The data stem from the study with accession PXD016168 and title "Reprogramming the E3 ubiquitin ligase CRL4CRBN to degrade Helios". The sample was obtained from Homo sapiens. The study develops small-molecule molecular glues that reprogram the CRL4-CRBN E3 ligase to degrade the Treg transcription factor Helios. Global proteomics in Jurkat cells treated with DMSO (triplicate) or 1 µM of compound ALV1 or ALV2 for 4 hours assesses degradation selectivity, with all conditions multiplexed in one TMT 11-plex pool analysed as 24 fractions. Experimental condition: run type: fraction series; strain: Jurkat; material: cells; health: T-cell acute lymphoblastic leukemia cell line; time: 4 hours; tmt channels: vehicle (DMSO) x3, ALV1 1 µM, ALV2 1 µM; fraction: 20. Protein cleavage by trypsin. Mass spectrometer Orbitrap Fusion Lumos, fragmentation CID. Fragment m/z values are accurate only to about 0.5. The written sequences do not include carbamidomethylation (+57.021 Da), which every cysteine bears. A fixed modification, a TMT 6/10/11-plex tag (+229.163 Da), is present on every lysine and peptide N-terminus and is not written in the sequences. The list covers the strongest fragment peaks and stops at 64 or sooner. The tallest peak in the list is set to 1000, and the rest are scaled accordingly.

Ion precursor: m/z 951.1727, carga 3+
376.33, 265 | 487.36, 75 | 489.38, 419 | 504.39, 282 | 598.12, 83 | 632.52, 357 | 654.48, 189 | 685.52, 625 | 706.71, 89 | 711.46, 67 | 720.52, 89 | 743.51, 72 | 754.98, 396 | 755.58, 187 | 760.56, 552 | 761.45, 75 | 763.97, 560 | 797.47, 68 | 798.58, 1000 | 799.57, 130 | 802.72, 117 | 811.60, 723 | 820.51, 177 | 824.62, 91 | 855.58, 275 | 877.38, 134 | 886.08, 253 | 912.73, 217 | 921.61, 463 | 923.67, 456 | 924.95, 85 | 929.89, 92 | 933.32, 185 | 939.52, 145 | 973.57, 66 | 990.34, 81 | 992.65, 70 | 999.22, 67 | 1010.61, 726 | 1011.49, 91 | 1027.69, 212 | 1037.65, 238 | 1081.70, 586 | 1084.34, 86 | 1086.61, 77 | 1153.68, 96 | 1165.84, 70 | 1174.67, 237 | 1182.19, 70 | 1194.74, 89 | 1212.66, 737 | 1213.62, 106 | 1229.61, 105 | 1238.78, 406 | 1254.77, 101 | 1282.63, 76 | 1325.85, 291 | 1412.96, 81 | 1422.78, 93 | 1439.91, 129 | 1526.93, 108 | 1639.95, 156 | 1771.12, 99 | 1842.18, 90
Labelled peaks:
ion	m/z
y1 +K	376.33
y2 +Q	504.39
y3 +Q	632.52
y4 +Q	760.56
y5 +Y	923.67
y6 +S	1010.61
y7 +A	1081.70
y8 +M	1212.66
y10 +SI	1412.96
y16²⁺	999.22
y17²⁺ +G	1027.69
y18²⁺ +L	1084.34
y20²⁺ +PV	1182.19
b3 +SAT	489.38
b5 +PV	685.52
b6 +L	798.58
b7 +G	855.58
b10 +PNS	1153.68
b11 +T	1254.77
b13 +AN	1439.91
b13²⁺	720.52
b15 +SI	1639.95
b15²⁺	820.51
b16 +M	1771.12
b16²⁺	886.08
b17 +A	1842.18
b17²⁺	921.61
b21²⁺	1174.67
b22²⁺ +Q	1238.78
y2-NH3	487.36
y4-NH3	743.51
y6-H2O	992.65
y8-H2O	1194.74
y16-H2O²⁺	990.34
b13-H2O²⁺	711.46
b15-H2O²⁺	811.60
b17-H2O²⁺	912.73
b19-H2O²⁺	1037.65
b21-H2O²⁺	1165.84
b22-H2O²⁺	1229.61
b14-H2O²⁺ or y11-H2O²⁺	754.98
y11²⁺ or b14²⁺	763.97
b12 or y9	1325.85
b14 or y11	1526.93
y4 isotope	761.45
y6 isotope	1011.49
y8 isotope	1213.62
Interpretation: SATPVLGPNSTANSIMASYQQQK (confidence 99%)
Modifications: only the fixed ones | Molecular formula: C117[13C]8H205N31[15N]2O40S | Monoisotopic mass: 2850.4951 Da | Precursor mass error: +0.4 ppm | Matched intensity: 87% | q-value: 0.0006 | Protein match: Elongator complex protein 1 (ELP1, O95163) | Residues: 1282-1304 | Organism: Homo sapiens | Termini: one end was not made by the enzyme